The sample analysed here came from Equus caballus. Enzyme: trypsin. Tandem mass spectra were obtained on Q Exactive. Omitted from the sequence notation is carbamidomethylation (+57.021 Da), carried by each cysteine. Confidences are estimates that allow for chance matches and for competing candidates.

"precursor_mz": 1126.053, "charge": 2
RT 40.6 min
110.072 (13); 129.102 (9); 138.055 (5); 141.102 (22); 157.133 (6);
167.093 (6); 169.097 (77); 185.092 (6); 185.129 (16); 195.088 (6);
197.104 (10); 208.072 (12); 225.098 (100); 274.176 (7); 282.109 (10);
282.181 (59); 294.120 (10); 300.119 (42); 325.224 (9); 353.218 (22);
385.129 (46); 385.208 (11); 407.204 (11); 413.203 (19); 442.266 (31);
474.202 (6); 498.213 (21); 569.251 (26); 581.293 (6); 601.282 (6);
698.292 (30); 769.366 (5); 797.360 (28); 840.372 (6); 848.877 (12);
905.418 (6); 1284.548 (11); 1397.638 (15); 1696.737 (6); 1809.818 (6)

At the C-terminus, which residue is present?
The residue is alanine (A).

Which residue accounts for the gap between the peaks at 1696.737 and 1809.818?
Observed difference: 113.081. Matching residue: leucine or isoleucine (L/I). Residue mass: 113.084.

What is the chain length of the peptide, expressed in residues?
21 residues long.

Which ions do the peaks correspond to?
274.176 (y3 +LAA), 442.266 (y5 +PA), 225.098 (b2 +SH), 385.129 (b3 +C), 498.213 (b4 +I), 569.251 (b5 +A), 698.292 (b6 +E), 797.360 (b7 +V), 1284.548 (b11), 1397.638 (b12 +L), 1696.737 (b15 +PSD), 848.877 (b15^2), 1809.818 (b16 +L), 905.418 (b16^2), 840.372 (b15-NH3^2), 197.104 (a2), 769.366 (a7), 141.102 (internal PA-CO), 157.133 (internal IA-CO), 169.097 (internal PA), 185.092 (internal PS), 185.129 (internal IA), 282.109 (internal PSD-H2O), 282.181 (internal LPA), 300.119 (internal PSD), 353.218 (internal PALA), 413.203 (internal DLPS), 474.202 (internal CIAE), 581.293 (internal PSDLPA), 110.072 (imm(H))

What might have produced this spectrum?
SHCIAEVKEDDLPSDLPALAA [0.99]

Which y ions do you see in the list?
y3 and y5.

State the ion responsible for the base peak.
The ion b2 accounts for m/z 225.098: the first 2 residues (SH), charge 1+.